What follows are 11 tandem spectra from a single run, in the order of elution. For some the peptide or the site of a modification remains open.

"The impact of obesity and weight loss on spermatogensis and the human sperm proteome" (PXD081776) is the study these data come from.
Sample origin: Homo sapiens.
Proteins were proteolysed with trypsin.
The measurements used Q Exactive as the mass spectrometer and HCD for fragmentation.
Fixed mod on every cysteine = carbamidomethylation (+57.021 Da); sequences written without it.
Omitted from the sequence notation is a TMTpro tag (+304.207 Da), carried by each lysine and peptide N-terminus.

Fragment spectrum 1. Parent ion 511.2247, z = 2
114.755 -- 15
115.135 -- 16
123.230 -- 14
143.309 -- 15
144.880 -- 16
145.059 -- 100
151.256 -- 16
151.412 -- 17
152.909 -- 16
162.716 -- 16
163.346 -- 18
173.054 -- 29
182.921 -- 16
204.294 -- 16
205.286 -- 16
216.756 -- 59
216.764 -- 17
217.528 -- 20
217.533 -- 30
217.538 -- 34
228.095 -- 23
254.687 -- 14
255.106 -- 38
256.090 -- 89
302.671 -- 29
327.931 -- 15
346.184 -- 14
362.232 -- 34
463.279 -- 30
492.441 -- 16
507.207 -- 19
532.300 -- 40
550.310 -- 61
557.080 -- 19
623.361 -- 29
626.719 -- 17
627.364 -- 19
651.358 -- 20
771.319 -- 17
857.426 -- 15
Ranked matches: {"GTSTQS[Phospho]G": "95%"}
Mods: phosphorylation on S6; Bond coverage: 4 of 6; Species: Homo sapiens; Residues whose order the peaks leave open: Q5-G7
What each peak is:
y(2)-98 145.059
b(3) 550.310
b(3)-18 532.300
b(1) 362.232
b(2) 463.279
b(4) 651.358

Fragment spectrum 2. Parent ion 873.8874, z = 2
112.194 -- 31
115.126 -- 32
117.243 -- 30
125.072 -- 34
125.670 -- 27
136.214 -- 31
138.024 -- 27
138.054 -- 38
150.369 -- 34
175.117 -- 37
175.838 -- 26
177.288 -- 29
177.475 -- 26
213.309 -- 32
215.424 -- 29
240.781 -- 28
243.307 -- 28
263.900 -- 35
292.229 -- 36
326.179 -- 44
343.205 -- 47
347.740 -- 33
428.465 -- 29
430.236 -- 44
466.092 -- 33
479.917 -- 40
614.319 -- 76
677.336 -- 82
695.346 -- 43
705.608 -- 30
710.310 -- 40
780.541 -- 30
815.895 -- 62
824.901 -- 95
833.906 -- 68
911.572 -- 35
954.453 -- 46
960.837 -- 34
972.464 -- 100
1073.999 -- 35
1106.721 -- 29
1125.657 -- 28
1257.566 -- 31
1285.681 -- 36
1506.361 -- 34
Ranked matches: {"SSESPSSS[Phospho]PSSPAR": "50%", "SSES[Phospho]PSSSPSSPAR": "15%", "SSESPSS[Phospho]SPSSPAR": "10%", "SSESPS[Phospho]SSPSSPAR": "10%"}
Species: Homo sapiens
What each peak is (top candidate):
p-98^2 824.901
b(4)-18 677.336
y(6) 614.319
y(3) 343.205
y(10)-98 954.453
y(3)-17 326.179
y(4) 430.236
b(4) 695.346
y(1) 175.117
y(13)-98 1257.566

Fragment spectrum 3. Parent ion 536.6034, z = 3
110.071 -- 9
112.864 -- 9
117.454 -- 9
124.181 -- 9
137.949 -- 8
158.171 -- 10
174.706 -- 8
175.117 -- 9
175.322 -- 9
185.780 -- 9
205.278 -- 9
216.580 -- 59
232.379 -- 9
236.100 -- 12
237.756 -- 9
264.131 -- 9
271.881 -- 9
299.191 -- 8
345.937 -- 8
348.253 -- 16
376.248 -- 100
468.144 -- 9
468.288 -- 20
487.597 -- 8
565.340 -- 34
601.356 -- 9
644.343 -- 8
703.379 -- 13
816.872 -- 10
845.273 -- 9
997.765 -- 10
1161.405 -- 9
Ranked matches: {"APQTSSS[Phospho]PPPVR": "55%", "APQTS[Phospho]SSPPPVR": "15%", "APQTSS[Phospho]SPPPVR": "15%", "APQT[Phospho]SSSPPPVR": "10%"}
Species: Homo sapiens
What each peak is (top candidate):
b(1) 376.248
y(5) 565.340
y(4) 468.288
a(1) 348.253
b(3) 601.356
y(1) 175.117

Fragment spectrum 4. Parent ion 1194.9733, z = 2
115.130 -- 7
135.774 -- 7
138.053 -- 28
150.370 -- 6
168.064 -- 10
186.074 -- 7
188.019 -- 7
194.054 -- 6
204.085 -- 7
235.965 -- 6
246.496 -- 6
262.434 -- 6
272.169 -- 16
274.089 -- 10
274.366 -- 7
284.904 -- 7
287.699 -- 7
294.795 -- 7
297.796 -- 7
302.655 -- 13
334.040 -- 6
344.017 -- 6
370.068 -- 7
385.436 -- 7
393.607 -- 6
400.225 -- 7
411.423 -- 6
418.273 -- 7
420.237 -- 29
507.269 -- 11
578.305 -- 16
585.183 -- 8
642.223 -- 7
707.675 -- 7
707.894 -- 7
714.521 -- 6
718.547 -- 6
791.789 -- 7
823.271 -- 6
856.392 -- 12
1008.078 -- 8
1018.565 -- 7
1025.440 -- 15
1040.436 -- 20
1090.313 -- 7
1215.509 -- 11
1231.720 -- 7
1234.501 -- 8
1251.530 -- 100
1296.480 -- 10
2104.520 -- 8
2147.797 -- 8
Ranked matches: {"DSAYDS[Phospho]DPEYSSCQQPR": "99%"}
Mods: phosphorylation on S6; Bond coverage: 8 of 16; Species: Homo sapiens; Residues whose order the peaks leave open: Y4-D5, S6-D7, P8-E9, Y10-Q14, P16-R17
What each peak is:
y(10) 1251.530
b(1) 420.237
b(7)-98 1040.436
y(2) 272.169
b(3) 578.305
y(8) 1025.440
b(5) 856.392
b(2) 507.269
y(10)-17 1234.501
y(3) 400.225

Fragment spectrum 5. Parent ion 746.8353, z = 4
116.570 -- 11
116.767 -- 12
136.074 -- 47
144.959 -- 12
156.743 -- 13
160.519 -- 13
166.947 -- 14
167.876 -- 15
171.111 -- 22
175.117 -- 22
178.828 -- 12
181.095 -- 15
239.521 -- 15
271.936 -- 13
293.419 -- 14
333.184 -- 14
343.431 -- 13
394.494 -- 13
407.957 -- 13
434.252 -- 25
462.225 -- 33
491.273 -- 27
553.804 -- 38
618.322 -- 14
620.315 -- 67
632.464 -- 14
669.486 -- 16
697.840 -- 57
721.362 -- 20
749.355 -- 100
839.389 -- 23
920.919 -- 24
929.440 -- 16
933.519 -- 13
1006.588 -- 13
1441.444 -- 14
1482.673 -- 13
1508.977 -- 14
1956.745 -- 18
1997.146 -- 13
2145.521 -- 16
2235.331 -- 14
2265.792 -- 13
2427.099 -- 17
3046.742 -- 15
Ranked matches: {"EGEEPTVYS[Phospho]DEEEPKDESAR": "98%"}
Mods: phosphorylation on S9; Bond coverage: 9 of 19; Species: Homo sapiens; Residues whose order the peaks leave open: P5-E12, P14-D16, S18-A19
What each peak is:
b(4) 749.355
b(3) 620.315
Imm-Y 136.074
y(7)^2 553.804
y(4) 462.225
b(2) 491.273
b(1) 434.252
y(13)-98^2 920.919
y(12)-98^2 839.389
y(1) 175.117
a(4) 721.362
b(6)-18 929.440
y(3) 333.184
y(8)^2 618.322

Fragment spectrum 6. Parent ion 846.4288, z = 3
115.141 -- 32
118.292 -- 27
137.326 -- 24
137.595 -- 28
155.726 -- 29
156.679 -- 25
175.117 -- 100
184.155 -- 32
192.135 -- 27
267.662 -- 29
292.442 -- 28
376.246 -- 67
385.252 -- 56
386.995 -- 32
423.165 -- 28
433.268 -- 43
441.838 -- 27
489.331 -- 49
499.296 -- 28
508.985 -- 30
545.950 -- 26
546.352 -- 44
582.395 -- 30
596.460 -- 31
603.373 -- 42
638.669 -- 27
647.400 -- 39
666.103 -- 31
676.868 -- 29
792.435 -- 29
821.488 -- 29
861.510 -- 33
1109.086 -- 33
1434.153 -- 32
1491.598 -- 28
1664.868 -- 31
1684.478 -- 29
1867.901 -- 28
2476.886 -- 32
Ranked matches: {"AINM[Oxidation]QLNNGSAGQPIRS[Phospho]PLR": "45%", "AINM[Oxidation]QLNNGS[Phospho]AGQPIRSPLR": "40%"}
Species: Homo sapiens
What each peak is (top candidate):
y(1) 175.117
b(1) 376.246
y(3) 385.252
b(2) 489.331
b(3) 603.373

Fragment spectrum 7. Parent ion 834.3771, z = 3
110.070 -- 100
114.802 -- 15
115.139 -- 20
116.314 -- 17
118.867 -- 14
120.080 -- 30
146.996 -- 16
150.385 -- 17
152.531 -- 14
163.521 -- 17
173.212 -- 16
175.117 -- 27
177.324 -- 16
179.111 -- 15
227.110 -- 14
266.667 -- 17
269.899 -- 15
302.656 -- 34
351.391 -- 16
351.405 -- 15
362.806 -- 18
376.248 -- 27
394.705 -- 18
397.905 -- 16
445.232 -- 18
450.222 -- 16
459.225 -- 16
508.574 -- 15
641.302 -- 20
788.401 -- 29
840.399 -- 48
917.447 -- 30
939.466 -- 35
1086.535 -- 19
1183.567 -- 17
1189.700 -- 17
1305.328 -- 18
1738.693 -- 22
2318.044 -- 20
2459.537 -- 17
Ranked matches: {"ALS[Phospho]DDEQGGSAFVAQSHGANR": "90%"}
Mods: phosphorylation on S3; Bond coverage: 6 of 20; Species: Homo sapiens; Residues whose order the peaks leave open: L2-A11, A14-Q15, S16-N20
What each peak is:
Imm-H 110.070
y(8) 840.399
y(9) 939.466
Imm-F 120.080
b(6)-98 917.447
b(5)-98 788.401
b(1) 376.248
y(1) 175.117
y(6) 641.302
y(10) 1086.535

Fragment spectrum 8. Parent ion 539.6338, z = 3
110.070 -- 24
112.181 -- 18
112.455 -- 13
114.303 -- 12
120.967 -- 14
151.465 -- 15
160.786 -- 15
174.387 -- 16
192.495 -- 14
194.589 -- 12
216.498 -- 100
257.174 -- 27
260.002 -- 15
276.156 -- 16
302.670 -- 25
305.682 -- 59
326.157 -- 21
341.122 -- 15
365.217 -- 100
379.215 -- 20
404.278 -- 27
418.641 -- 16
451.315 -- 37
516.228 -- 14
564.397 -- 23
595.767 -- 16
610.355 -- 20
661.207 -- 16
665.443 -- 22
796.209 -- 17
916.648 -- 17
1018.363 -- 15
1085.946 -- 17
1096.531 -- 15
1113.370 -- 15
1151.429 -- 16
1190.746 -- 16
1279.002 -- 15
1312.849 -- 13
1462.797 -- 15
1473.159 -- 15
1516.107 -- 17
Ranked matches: {"VHS[Phospho]FPTLK": "99%"}
Mods: phosphorylation on S3; Bond coverage: 4 of 7; Species: Homo sapiens; Residues whose order the peaks leave open: H2-P5
What each peak is:
b(3)-98^2 305.682
y(1) 451.315
b(1) 404.278
Imm-H 110.070
y(2) 564.397
y(3) 665.443
b(4)-98^2 379.215
b(3)-98 610.355

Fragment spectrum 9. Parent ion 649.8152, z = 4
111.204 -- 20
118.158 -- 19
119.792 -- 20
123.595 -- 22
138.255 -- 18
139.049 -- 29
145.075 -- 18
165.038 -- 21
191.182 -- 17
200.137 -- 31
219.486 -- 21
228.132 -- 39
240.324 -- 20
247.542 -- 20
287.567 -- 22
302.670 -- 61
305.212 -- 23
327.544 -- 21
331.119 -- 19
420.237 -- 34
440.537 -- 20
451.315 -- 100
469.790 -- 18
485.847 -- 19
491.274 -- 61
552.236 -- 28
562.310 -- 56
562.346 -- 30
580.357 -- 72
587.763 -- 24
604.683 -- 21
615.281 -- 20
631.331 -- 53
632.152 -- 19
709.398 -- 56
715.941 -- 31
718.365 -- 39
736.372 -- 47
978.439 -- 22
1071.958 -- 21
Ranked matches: {"DAASSSS[Phospho]EGNLNLGSLEEK": "50%", "DAASSSSEGNLNLGS[Phospho]LEEK": "20%", "DAASSS[Phospho]SEGNLNLGSLEEK": "15%"}
Species: Homo sapiens
What each peak is (top candidate):
y(1) 451.315
y(2) 580.357
b(2) 491.274
b(3) 562.310
y(3) 709.398
b(4)-18 631.331
b(5) 736.372
b(5)-18 718.365
int NL 228.132
b(1) 420.237
int NL-28 200.137
y(2)-18 562.346
intact tag 305.212

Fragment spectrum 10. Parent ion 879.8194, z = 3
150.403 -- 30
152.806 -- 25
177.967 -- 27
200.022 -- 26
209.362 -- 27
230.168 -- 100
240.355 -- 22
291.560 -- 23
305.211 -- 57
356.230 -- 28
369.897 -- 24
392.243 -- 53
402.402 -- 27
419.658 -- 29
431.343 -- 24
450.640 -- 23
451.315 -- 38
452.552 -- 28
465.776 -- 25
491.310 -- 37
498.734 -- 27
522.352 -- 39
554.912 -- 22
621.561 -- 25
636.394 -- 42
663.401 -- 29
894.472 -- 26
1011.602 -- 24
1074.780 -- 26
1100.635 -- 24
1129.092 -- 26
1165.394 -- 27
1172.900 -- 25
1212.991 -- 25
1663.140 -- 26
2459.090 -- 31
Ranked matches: {"SVES[Phospho]VKLAQLEENAK": "90%"}
Mods: phosphorylation on S4; Bond coverage: 6 of 14; Species: Homo sapiens; Residues whose order the peaks leave open: E3-L10
What each peak is:
intact tag 305.211
b(1) 392.243
y(3) 636.394
y(2) 522.352
y(1) 451.315
b(2) 491.310
y(5) 894.472

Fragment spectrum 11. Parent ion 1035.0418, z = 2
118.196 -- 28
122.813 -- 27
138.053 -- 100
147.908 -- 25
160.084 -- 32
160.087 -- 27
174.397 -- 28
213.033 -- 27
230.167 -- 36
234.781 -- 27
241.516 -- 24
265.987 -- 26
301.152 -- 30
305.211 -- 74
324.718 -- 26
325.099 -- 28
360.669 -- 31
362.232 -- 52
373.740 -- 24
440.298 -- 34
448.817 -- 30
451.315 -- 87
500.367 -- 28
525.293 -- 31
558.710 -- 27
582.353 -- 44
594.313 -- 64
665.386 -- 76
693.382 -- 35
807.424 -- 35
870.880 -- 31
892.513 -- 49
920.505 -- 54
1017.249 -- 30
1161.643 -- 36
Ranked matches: {"GYS[Phospho]VGGLLQEVMK": "99%"}
Mods: phosphorylation on S3; Bond coverage: 4 of 12; Species: Homo sapiens; Residues whose order the peaks leave open: S3-V11
What each peak is:
y(1) 451.315
b(3)-98 594.313
b(7)-98 920.505
b(1) 362.232
y(2) 582.353
b(9)-98 1161.643
b(6)-98 807.424
b(4)-98 693.382
b(2) 525.293